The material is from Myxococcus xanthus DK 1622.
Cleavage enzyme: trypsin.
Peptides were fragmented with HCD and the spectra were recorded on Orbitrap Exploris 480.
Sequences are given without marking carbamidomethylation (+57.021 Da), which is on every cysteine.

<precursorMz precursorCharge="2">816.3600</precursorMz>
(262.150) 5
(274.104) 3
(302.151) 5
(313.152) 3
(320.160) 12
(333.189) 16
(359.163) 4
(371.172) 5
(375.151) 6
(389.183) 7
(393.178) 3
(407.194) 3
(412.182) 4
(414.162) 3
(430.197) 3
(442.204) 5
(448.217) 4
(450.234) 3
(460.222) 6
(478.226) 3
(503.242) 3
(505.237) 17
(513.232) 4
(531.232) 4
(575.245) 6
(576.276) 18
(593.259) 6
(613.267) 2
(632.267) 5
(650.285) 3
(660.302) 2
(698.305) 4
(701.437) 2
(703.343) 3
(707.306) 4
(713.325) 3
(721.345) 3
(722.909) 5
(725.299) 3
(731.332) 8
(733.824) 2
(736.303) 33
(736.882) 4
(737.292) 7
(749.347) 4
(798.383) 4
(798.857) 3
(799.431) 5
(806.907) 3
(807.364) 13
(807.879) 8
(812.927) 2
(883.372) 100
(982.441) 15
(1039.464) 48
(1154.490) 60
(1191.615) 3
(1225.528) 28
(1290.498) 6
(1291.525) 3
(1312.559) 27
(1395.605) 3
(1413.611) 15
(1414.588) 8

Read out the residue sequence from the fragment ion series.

Precursor neutral mass is 1630.705 Da (m/z 816.3600, charge state 2+).

y series from the C-terminal end, starting value H2O + H+ (19.018):
y2 262.150: +243.132 = perhaps D + K, or R + S (order unknown)
y3 333.189: +71.039 = A
y4 448.217: +115.028 = D
y5 505.237: +57.020 = G
y6 576.276: +71.039 = A
y7 736.303: +160.027 = C(+57.02)
y8 883.372: +147.069 = F
y9 982.441: +99.069 = V
y10 1039.464: +57.023 = G
y11 1154.490: +115.026 = D
y12 1225.528: +71.038 = A
y13 1312.559: +87.031 = S
y14 1413.611: +101.052 = T
From the last y ion to the whole peptide (MH+): 218.10 = perhaps A + F (order unknown)

b ions read from the N-terminal end; the starting point is a proton (1.007):
b? 320.160: +319.153 = perhaps R + Y (order unknown)
b? 407.194: +87.034 = S
b? 478.226: +71.032 = A
b? 593.259: +115.033 = D
b? 749.347: +156.088 = perhaps R, or G + V (order unknown)

Reading, N- to C-terminus: <gap 218.10>TSADGVFCAGDA<gap 243.132> (unresolved stretches are given as masses).

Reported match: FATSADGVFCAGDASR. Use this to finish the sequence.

FA weighs 218.106, for the gap of 218.10.
SR weighs 243.133, for the gap of 243.132.
Whole peptide: calculated 1630.705 Da, measured 1630.705.

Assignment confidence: 0.99
Peak identities: 262.150 [y2], 333.189 [y3], 448.217 [y4], 505.237 [y5], 576.276 [y6], 736.303 [y7], 883.372 [y8], 982.441 [y9], 1039.464 [y10], 1154.490 [y11], 1225.528 [y12], 613.267 [y12²⁺], 1312.559 [y13], 1413.611 [y14], 707.306 [y14²⁺], 320.160 [b3], 407.194 [b4], 478.226 [b5], 593.259 [b6], 749.347 [b8], 1395.605 [y14-H2O], 698.305 [y14-H2O²⁺], 733.824 [y15-H2O²⁺], 302.151 [b3-H2O], 389.183 [b4-H2O], 460.222 [b5-H2O], 575.245 [b6-H2O], 632.267 [b7-H2O], 731.332 [b8-H2O], 450.234 [a5], 274.104 [int. SAD], 375.151 [int. TSAD]